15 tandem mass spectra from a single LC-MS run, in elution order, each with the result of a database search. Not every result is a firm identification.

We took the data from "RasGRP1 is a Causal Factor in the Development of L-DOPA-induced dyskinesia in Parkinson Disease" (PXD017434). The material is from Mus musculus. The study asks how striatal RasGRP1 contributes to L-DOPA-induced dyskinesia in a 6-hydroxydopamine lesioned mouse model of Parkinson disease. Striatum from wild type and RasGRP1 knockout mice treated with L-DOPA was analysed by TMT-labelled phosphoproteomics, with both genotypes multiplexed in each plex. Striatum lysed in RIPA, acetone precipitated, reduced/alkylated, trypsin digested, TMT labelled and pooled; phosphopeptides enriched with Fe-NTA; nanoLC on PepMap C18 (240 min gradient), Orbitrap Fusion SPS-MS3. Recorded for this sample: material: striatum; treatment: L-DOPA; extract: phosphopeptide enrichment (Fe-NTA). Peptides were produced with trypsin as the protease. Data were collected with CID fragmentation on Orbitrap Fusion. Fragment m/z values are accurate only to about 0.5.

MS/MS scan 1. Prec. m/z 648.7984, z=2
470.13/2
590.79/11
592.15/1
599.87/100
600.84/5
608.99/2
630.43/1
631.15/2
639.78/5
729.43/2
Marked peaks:
b7-H3PO4 729.43
p-H3PO4^2 599.87
p-H2O^2 639.78
Likeliest peptide: (+229.16)-AASGSGS(+79.97)THGR
ID confidence: 20%
Alternatives: (+229.16)-AASGS(+79.97)GSTHGR [20%]; (+229.16)-AAS(+79.97)GSGSTHGR [15%]; other [45%]
The site of the modification is ambiguous.
Precursor neutral mass: 1295.582 Da

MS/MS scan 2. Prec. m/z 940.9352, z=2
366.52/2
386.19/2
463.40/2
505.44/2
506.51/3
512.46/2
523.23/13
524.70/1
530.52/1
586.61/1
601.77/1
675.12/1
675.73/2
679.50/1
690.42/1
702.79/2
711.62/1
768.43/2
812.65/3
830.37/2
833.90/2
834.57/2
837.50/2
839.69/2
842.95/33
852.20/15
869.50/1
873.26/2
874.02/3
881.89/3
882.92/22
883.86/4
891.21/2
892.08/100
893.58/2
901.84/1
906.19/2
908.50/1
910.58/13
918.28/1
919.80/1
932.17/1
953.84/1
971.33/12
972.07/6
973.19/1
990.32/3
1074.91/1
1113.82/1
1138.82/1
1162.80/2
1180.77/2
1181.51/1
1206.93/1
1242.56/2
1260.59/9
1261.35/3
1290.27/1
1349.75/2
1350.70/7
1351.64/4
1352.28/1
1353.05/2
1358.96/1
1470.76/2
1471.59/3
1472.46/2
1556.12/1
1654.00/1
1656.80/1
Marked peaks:
y5 523.23
y9 971.33
b7 910.58
b7-H3PO4 812.65
b8-NH3 990.32
b11-H3PO4 1260.59
p-H3PO4^2 892.08
Likeliest peptide: (+229.16)-RGSS(+79.97)AAAPPSS(+79.97)PPPGR
ID confidence: 65%
Alternatives: (+229.16)-RGS(+79.97)SAAAPPSS(+79.97)PPPGR [30%]
The site of the modification is ambiguous.
Taxon: Mus musculus
Precursor neutral mass: 1879.856 Da

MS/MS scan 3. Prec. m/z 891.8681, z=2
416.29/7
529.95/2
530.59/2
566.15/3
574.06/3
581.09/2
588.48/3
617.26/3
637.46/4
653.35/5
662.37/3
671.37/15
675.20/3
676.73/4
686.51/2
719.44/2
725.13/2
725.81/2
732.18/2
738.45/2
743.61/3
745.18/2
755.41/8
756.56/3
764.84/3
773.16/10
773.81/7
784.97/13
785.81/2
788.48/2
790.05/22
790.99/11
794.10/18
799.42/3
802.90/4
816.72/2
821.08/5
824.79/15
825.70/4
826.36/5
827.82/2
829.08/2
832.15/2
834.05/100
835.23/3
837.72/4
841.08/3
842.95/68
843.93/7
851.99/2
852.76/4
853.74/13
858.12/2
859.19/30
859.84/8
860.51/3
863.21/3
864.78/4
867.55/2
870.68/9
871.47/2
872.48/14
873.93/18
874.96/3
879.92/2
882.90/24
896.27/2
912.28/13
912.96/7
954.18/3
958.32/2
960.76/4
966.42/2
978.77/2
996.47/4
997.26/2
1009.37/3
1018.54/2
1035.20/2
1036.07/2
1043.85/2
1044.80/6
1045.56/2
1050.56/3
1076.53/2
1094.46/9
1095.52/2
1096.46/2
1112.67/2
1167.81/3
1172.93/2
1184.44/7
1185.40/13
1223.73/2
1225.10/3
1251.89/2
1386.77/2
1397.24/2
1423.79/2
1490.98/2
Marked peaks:
y4 416.29
y7 671.37
y10 912.28
b3 617.26
y7-H2O 653.35
b5-H3PO4 773.16
b8-H2O 1094.46
p-H3PO4^2 842.95
p-H2O^2 882.90
b8-H2O+i 1095.52
Likeliest peptide: (+229.16)-SGY(+79.97)SS(+79.97)PGSPGTPGSR
ID confidence: 35%
Alternatives: (+229.16)-S(+79.97)GYSS(+79.97)PGSPGTPGSR [35%]; (+229.16)-SGY(+79.97)S(+79.97)SPGSPGTPGSR [10%]; (+229.16)-S(+79.97)GYS(+79.97)SPGSPGTPGSR [10%]
The site of the modification is ambiguous.
Taxon: Mus musculus
Precursor neutral mass: 1781.722 Da

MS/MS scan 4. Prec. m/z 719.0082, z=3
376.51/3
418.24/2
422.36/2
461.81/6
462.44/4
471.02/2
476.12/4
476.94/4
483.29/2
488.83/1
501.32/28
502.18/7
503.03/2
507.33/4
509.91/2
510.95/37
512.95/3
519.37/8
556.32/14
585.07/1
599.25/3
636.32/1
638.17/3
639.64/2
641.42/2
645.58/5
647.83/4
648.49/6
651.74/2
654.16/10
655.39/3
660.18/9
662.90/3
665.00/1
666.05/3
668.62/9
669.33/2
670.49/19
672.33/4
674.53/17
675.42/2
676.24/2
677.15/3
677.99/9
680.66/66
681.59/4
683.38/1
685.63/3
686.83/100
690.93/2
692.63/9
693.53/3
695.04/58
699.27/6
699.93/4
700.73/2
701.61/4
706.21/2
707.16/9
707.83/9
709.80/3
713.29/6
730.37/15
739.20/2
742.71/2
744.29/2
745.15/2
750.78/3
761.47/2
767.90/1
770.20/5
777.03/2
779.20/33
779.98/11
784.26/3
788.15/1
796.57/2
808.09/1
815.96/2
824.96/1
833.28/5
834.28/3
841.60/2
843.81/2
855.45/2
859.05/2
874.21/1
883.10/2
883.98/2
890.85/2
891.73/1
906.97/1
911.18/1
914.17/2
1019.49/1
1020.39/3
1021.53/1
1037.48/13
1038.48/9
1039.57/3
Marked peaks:
y2 507.33
y8 1037.48
y8^2 519.37
y10^2 680.66
y11^2 730.37
y12^2 779.20
b3 599.25
b3-H3PO4 501.32
b7-H3PO4^2 510.95
b11-H3PO4^2 660.18
p-H3PO4^3 686.83
b3-H3PO4+i 502.18
y8+i 1038.48
Likeliest peptide: (+229.16)-TST(+79.97)PVRS(+79.97)PGGSTMMK(+229.16)
ID confidence: 60%
Alternatives: (+229.16)-TS(+79.97)TPVRS(+79.97)PGGSTMMK(+229.16) [10%]; (+229.16)-TST(+79.97)PVRSPGGS(+79.97)TMMK(+229.16) [10%]; (+229.16)-T(+79.97)STPVRS(+79.97)PGGSTMMK(+229.16) [5%]; other [15%]
The site of the modification is ambiguous.
Taxon: Mus musculus
Precursor neutral mass: 2154.003 Da

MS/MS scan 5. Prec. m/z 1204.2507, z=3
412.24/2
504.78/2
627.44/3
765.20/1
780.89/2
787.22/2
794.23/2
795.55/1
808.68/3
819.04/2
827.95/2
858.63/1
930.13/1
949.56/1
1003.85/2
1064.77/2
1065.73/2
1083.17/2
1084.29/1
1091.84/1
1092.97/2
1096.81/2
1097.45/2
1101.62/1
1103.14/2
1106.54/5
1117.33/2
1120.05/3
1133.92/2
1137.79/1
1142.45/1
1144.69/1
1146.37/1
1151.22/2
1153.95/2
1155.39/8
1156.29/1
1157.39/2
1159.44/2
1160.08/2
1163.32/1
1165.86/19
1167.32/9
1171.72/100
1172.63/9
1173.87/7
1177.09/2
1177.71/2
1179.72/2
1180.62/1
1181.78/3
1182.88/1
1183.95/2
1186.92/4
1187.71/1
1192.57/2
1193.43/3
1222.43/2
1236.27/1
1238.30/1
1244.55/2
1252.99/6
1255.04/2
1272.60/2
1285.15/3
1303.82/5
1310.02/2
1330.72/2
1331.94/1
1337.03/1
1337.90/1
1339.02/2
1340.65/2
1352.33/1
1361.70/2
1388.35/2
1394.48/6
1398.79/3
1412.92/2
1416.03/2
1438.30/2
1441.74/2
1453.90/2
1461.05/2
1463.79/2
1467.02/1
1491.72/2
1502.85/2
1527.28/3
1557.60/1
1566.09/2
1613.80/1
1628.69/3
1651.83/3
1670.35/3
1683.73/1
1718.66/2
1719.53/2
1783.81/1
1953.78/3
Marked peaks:
y5 627.44
y9 1106.54
b20^2 1167.32
y16-H3PO4^2 827.95
y19-H3PO4 1953.78
y30-H3PO4^2 1463.79
b25-H3PO4^2 1394.48
b27-H2O^2 1527.28
p-H3PO4^3 1171.72
Likeliest peptide: (+229.16)-K(+229.16)AEGATLSNATGAVESTSQAGDRGS(+79.97)VSSYDR
ID confidence: 65%
Alternatives: (+229.16)-K(+229.16)AEGATLSNATGAVESTSQAGDRGSVS(+79.97)SYDR [15%]; (+229.16)-K(+229.16)AEGATLSNATGAVESTSQAGDRGSVSS(+79.97)YDR [15%]
The site of the modification is ambiguous.
Taxon: Mus musculus
Precursor neutral mass: 3609.730 Da

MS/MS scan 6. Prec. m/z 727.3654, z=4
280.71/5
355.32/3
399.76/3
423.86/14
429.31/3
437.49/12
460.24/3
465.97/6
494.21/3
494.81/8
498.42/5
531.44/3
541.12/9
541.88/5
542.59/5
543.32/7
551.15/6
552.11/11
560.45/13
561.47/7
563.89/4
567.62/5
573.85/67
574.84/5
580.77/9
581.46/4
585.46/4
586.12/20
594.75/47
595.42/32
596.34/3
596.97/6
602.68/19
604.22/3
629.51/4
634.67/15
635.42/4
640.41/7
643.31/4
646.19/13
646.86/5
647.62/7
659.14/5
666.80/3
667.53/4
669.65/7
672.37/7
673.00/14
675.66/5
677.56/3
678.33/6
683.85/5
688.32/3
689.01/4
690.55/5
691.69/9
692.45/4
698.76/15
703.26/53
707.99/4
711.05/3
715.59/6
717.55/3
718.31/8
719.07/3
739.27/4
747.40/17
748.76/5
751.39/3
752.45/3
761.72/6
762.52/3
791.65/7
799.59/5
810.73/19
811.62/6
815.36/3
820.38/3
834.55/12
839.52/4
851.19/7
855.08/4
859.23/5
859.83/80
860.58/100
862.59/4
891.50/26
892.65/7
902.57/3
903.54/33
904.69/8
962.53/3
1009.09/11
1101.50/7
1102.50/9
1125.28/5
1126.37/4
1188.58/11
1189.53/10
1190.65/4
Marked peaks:
y3 560.45
y11^3 573.85
y12^2 903.54
y12^3 602.68
y14^3 673.00
y15^3 691.69
b2 460.24
b4 646.19
b5 747.40
b6 834.55
b7 891.50
b9 1101.50
b10 1188.58
b10^2 594.75
b18-H3PO4^2 1125.28
y7-H3PO4^2 or b10-H2O^2 586.12
y11^2 or y20^3 859.83
p-H3PO4^4 703.26
b7+i 892.65
b10+i 1189.53
Likeliest peptide: (+229.16)-TESVTSGPLSPEGS(+79.97)PSK(+229.16)S(+79.97)PSK(+229.16)
ID confidence: 50%
Alternatives: (+229.16)-TESVTSGPLSPEGS(+79.97)PS(+79.97)K(+229.16)SPSK(+229.16) [35%]; (+229.16)-TESVTSGPLSPEGS(+79.97)PSK(+229.16)SPS(+79.97)K(+229.16) [5%]
The site of the modification is ambiguous.
Taxon: Mus musculus
Precursor neutral mass: 2905.432 Da

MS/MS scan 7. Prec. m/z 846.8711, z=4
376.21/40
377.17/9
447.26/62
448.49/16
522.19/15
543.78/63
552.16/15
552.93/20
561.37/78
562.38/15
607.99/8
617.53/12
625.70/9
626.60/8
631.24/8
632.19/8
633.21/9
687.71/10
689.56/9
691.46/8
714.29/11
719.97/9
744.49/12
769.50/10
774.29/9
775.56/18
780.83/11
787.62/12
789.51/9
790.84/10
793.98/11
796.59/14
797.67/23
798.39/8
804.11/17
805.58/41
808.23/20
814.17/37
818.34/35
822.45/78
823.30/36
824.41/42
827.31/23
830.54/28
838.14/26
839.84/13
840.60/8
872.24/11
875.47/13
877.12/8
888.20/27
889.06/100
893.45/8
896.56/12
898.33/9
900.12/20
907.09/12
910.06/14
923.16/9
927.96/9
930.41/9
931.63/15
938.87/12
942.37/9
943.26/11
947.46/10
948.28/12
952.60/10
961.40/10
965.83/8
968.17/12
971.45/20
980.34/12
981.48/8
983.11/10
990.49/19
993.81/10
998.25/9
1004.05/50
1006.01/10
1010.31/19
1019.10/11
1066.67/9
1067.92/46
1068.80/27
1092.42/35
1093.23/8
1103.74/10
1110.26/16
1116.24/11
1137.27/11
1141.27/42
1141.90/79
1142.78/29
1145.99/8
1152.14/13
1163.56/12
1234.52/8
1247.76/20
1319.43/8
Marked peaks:
y1 376.21
y2 447.26
y3 561.37
y4 689.56
y12^2 805.58
b4 633.21
b13^2 824.41
b16^2 1010.31
b17^2 1067.92
b18^2 1141.90
b20^2 1247.76
b13-H3PO4^2 775.56
b16-H3PO4^2 961.40
b17-H3PO4^2 1019.10
b18-H3PO4^2 1092.42
b15-H3PO4^2 or b14^2 888.20
p-H3PO4^4 822.45
Likeliest peptide: (+229.16)-M(+15.99)GQAGS(+79.97)TIS(+79.97)NSHAQPFDFPDDSQNAK(+229.16)
ID confidence: 25%
Alternatives: (+229.16)-M(+15.99)GQAGS(+79.97)TISNS(+79.97)HAQPFDFPDDSQNAK(+229.16) [25%]; (+229.16)-M(+15.99)GQAGST(+79.97)IS(+79.97)NSHAQPFDFPDDSQNAK(+229.16) [10%]; (+229.16)-M(+15.99)GQAGS(+79.97)T(+79.97)ISNSHAQPFDFPDDSQNAK(+229.16) [10%]; other [30%]
The site of the modification is ambiguous.
Precursor neutral mass: 3383.455 Da

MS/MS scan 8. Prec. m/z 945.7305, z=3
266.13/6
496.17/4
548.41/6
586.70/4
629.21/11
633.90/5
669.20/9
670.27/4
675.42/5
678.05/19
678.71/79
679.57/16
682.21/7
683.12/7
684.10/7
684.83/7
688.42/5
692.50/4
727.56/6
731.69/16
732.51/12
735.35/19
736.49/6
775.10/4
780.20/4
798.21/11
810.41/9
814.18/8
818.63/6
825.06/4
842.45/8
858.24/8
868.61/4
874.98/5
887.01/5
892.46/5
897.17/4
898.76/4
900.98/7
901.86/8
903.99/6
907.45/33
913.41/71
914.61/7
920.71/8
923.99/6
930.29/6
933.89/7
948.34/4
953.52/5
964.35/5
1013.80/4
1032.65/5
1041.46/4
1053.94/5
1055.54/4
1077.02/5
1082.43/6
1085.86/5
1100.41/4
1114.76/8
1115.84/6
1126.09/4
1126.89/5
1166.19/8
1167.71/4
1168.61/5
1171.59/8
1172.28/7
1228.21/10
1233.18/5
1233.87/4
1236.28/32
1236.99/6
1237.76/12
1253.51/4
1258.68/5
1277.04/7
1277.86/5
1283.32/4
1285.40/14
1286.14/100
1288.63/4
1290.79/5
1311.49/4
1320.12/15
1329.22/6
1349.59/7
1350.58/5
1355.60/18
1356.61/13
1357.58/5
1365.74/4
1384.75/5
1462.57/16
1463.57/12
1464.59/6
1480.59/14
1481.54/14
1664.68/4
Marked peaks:
y2 266.13
y12 1258.68
y13 1355.60
y13^2 678.71
y16^2 814.18
b11 1480.59
b13 1664.68
b18^2 1055.54
b21^2 1236.28
b22^2 1285.40
b23^2 1329.22
y13-H2O^2 669.20
b9-H3PO4 1168.61
b10-H2O 1349.59
b11-H2O 1462.57
b23-H2O^2 1320.12
y11 or b20^2 1171.59
y13+i 1356.61
b11-H2O+i 1463.57
b11+i 1481.54
Likeliest peptide: (+229.16)-TLS(+79.97)QSSES(+79.97)GTLPSGPPGHTMEVSC(+57.02)
ID confidence: 25%
Alternatives: (+229.16)-TLSQS(+79.97)SES(+79.97)GTLPSGPPGHTMEVSC(+57.02) [25%]; (+229.16)-TLSQSS(+79.97)ES(+79.97)GTLPSGPPGHTMEVSC(+57.02) [15%]; (+229.16)-T(+79.97)LSQSSES(+79.97)GTLPSGPPGHTMEVSC(+57.02) [10%]; other [25%]
The site of the modification is ambiguous.
Precursor neutral mass: 2834.170 Da

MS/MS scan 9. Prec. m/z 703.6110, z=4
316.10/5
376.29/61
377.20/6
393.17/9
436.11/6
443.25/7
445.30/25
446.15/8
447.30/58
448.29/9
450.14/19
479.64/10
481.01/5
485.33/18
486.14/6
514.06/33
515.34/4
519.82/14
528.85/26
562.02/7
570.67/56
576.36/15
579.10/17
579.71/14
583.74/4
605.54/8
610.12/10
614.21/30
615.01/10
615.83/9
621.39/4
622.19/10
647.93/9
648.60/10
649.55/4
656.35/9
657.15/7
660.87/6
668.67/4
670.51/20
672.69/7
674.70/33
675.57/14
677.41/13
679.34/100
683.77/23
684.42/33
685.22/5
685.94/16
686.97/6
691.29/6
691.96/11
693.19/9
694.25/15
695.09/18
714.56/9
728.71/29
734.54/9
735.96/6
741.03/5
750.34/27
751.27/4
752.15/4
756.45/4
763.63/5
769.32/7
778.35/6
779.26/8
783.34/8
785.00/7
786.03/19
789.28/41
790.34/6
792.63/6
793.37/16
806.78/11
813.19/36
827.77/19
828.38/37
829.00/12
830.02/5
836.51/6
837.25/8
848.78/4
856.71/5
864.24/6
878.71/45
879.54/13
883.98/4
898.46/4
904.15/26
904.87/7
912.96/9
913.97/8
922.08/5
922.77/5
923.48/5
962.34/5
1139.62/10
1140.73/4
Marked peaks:
y1 376.29
y2 447.30
y3 576.36
y4 691.29
y6^2 445.30
y7^2 528.85
y12^2 750.34
y13^2 793.37
y14^2 837.25
y16^2 922.08
b6 898.46
b9 1139.62
b13^2 728.71
b15^2 828.38
b16^2 878.71
b11-H2O^2 648.60
y11^2 or b4 714.56
b17-H3PO4^2 or y16-H2O^2 912.96
p-H3PO4^4 679.34
y1+i 377.20
y2+i 448.29
b9+i 1140.73
Likeliest peptide: (+229.16)-QVQEAIAGISSAAQATS(+79.97)PTDEAK(+229.16)
ID confidence: 90%
Chemical formula: C110[13C]8H198N29[15N]2O45P
Explained intensity: 37%
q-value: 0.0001
Taxon: Mus musculus
Precursor neutral mass: 2810.415 Da

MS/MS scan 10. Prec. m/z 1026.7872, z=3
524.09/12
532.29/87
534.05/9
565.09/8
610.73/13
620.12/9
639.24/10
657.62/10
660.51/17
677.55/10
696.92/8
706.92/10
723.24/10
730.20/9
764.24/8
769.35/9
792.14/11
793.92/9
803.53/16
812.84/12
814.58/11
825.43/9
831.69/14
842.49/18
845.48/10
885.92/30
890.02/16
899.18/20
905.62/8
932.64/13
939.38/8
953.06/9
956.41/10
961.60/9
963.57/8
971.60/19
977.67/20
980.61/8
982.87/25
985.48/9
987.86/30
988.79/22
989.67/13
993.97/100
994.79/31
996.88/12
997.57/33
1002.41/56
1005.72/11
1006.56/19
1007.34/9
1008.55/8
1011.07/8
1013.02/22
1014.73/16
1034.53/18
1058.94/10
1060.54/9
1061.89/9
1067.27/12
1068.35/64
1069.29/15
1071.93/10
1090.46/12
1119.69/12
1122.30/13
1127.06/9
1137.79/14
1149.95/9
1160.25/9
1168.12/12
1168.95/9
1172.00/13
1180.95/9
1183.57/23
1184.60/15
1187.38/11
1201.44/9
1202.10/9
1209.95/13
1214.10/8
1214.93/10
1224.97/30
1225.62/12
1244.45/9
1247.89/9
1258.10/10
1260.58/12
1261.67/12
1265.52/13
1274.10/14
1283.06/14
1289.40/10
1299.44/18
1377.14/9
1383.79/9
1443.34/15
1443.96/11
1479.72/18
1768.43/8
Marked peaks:
y4 532.29
y5 660.51
y9 1068.35
y10 1183.57
y12^2 677.55
y18^2 997.57
b13^2 769.35
b16^2 899.18
b14-H3PO4^2 764.24
b15-H3PO4^2 814.58
p-H3PO4^3 993.97
y9+i 1069.29
Likeliest peptide: (+229.16)-TVSVEGDAPGS(+79.97)DLSTAVDS(+79.97)PGSQPPYR
ID confidence: 25%
Alternatives: (+229.16)-TVS(+79.97)VEGDAPGSDLSTAVDS(+79.97)PGSQPPYR [20%]; (+229.16)-T(+79.97)VSVEGDAPGSDLSTAVDS(+79.97)PGSQPPYR [10%]; (+229.16)-TVS(+79.97)VEGDAPGSDLST(+79.97)AVDSPGSQPPYR [10%]; other [35%]
The site of the modification is ambiguous.
Precursor neutral mass: 3077.340 Da

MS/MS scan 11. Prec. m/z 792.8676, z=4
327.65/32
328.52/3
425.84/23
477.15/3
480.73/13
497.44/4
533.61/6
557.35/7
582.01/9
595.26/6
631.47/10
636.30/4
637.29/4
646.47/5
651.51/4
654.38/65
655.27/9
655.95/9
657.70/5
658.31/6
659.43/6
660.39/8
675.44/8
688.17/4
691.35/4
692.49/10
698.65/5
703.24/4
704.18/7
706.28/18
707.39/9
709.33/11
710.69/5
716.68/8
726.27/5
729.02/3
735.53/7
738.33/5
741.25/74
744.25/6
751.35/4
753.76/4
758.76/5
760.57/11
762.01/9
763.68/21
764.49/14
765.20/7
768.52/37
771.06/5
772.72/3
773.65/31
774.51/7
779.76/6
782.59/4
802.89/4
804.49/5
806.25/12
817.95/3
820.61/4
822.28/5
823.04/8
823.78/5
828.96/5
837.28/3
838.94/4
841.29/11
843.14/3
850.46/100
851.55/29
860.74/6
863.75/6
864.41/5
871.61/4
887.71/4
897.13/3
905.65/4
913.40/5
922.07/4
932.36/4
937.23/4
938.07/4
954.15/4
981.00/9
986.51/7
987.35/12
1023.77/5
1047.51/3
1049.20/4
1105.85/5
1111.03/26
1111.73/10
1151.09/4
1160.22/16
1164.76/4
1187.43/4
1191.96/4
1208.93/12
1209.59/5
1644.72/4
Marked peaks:
y5 557.35
y6 654.38
y6^2 327.65
y8 850.46
y8^2 425.84
y15^2 820.61
y17^2 905.65
y18^2 954.15
b4 804.49
b12 1644.72
b14^2 922.07
b18^2 1160.22
y6-H2O 636.30
b4-H3PO4 706.28
b18-H3PO4^2 1111.03
a3 595.26
b19^2 or b20-H3PO4^2 1208.93
p-H3PO4^4 768.52
y6+i 655.27
b4-H3PO4+i 707.39
y8+i 851.55
Likeliest peptide: (+229.16)-TYET(+79.97)PPPS(+79.97)PGLDPTFSNQPVPPDAVR
ID confidence: 60%
Alternatives: (+229.16)-T(+79.97)YETPPPS(+79.97)PGLDPTFSNQPVPPDAVR [20%]; (+229.16)-TY(+79.97)ETPPPS(+79.97)PGLDPTFSNQPVPPDAVR [5%]; other [15%]
The site of the modification is ambiguous.
Taxon: Mus musculus
Precursor neutral mass: 3167.441 Da

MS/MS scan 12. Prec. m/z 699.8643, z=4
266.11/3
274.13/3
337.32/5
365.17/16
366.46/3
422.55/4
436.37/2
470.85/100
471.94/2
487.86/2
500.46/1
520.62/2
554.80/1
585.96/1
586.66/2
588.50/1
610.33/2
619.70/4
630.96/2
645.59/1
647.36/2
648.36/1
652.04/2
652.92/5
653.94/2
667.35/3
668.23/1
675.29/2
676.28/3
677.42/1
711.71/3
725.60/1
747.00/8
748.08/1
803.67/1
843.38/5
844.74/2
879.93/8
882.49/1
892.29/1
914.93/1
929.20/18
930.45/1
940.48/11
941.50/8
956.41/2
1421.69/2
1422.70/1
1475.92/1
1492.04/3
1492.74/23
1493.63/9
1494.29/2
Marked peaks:
y2 274.13
y5 647.36
y7 843.38
y7^2 422.55
y8 940.48
y8^2 470.85
y12^2 652.92
b12 1421.69
b13 1492.74
b13^2 747.00
b17^2 929.20
y8+i 941.50
b12+i 1422.70
b13+i 1493.63
Likeliest peptide: (+229.16)-SVATGPMT(+79.97)PQAAAPPAVPPVFPEVR
ID confidence: 85%
Alternatives: (+229.16)-S(+79.97)VATGPMTPQAAAPPAVPPVFPEVR [5%]
The site of the modification is ambiguous.
Chemical formula: C121[13C]4H200N30[15N]O37PS
Explained intensity: 68%
Taxon: Mus musculus
Precursor neutral mass: 2795.428 Da

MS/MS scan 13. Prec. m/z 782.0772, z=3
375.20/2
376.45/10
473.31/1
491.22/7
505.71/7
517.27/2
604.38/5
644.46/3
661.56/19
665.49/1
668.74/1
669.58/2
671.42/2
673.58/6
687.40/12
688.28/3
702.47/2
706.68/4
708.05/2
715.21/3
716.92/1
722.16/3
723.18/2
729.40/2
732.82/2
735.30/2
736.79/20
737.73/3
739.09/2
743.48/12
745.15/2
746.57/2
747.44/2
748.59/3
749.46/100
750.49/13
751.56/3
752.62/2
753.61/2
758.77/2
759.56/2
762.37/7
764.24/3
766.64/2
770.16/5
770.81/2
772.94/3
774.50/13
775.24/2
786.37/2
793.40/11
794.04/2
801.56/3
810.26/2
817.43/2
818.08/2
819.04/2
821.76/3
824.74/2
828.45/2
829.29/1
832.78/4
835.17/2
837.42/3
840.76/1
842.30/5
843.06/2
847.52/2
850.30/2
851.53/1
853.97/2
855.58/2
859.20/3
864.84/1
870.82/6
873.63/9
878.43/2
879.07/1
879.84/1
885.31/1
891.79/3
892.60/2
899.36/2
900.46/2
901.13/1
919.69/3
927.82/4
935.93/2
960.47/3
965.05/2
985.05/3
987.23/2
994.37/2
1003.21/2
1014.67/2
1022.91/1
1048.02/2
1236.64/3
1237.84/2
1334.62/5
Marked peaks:
y1 376.45
y2 491.22
y3 604.38
y4 661.56
y5 774.50
y6 873.63
b3 517.27
b6 762.37
b10 1334.62
b16^2 985.05
b8-H3PO4 960.47
b10-H3PO4 1236.64
b13-H3PO4^2 793.40
b16-H3PO4^2 935.93
b5-H2O or b11-H3PO4^2 687.40
b11^2 or b12-H3PO4^2 736.79
p-H3PO4^3 749.46
b10-H3PO4+i 1237.84
Likeliest peptide: (+229.16)-SLSTSGES(+79.97)LYHVLGLDK(+229.16)
ID confidence: 90%
Chemical formula: C95[13C]8H169N22[15N]2O35P
Explained intensity: 52%
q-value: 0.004
Taxon: Mus musculus
Precursor neutral mass: 2343.210 Da

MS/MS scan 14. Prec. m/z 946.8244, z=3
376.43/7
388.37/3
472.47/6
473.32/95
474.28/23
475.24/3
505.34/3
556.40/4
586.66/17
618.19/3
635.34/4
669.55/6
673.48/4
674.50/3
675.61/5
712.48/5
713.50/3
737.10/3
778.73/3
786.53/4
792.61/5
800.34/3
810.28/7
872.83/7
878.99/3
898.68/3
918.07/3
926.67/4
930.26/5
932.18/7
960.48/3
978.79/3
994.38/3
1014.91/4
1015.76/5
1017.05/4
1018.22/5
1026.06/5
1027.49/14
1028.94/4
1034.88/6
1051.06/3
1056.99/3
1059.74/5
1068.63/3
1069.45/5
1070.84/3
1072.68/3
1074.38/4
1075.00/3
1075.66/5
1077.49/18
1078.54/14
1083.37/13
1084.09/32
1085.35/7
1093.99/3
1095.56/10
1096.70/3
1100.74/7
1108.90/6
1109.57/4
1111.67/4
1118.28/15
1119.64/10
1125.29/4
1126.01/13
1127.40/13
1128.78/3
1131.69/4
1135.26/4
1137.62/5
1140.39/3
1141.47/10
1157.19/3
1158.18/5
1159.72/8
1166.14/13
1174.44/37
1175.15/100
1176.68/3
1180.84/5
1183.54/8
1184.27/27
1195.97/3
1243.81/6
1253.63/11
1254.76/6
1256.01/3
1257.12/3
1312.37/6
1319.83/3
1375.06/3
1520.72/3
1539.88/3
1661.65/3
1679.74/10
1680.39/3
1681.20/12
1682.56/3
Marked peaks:
y1 376.43
y2 473.32
y4 673.48
y5 786.53
y8 1159.72
b2 388.37
b6 810.28
b8 994.38
b9 1095.56
b15 1679.74
b19^2 1083.37
b20^2 1127.40
b21^2 1183.54
y20-H3PO4^2 1128.78
b6-H3PO4 712.48
b9-H2O 1077.49
b20-H2O^2 1118.28
b21-H2O^2 or b10-H2O 1174.44
y2+i 474.28
b9-H2O+i 1078.54
b9+i 1096.70
Likeliest peptide: (+229.16)-SAPS(+79.97)SAPSTPLSTDAPEFLSIPK(+229.16)
ID confidence: 65%
Alternatives: (+229.16)-SAPSS(+79.97)APSTPLSTDAPEFLSIPK(+229.16) [25%]
The site of the modification is ambiguous.
Taxon: Mus musculus
Precursor neutral mass: 2837.451 Da

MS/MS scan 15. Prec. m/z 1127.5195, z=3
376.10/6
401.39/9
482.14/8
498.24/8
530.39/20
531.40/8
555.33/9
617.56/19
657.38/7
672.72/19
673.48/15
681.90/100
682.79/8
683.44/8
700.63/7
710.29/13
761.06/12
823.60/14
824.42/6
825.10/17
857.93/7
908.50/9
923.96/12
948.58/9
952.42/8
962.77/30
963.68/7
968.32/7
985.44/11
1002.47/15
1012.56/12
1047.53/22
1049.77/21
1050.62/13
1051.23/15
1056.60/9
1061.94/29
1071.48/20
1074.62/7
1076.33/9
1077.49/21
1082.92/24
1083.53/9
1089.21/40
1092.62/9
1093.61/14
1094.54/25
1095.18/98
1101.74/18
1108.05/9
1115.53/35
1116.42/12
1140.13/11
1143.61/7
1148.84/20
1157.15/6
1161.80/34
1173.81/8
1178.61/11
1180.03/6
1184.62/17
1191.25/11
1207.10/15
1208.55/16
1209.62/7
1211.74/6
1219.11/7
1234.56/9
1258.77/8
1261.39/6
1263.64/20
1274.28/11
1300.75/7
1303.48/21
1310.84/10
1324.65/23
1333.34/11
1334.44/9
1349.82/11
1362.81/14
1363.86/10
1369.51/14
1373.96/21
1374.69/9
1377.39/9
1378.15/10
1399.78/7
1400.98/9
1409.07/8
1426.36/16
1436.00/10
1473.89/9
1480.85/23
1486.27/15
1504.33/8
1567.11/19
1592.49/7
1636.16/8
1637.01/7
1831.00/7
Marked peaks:
y3 530.39
y4 617.56
y7 962.77
y7^2 482.14
y8 1049.77
y9 1178.61
y11 1362.81
y11^2 681.90
y18^2 1061.94
b4 700.63
b6 948.58
b8 1092.62
b14 1831.00
b8-H2O 1074.62
b24-H3PO4^2 1377.39
y24-H3PO4^2 or b23-H2O^2 1373.96
p-H3PO4^3 1095.18
y3+i 531.40
y7+i 963.68
y8+i 1050.62
y11+i 1363.86
Likeliest peptide: (+229.16)-GYSYFTGSS(+79.97)PPLS(+79.97)PSTPSESPTFSPGK(+229.16)
ID confidence: 75%
Alternatives: (+229.16)-GYSYFTGS(+79.97)SPPLS(+79.97)PSTPSESPTFSPGK(+229.16) [10%]; other [15%]
The site of the modification is ambiguous.
Precursor neutral mass: 3379.537 Da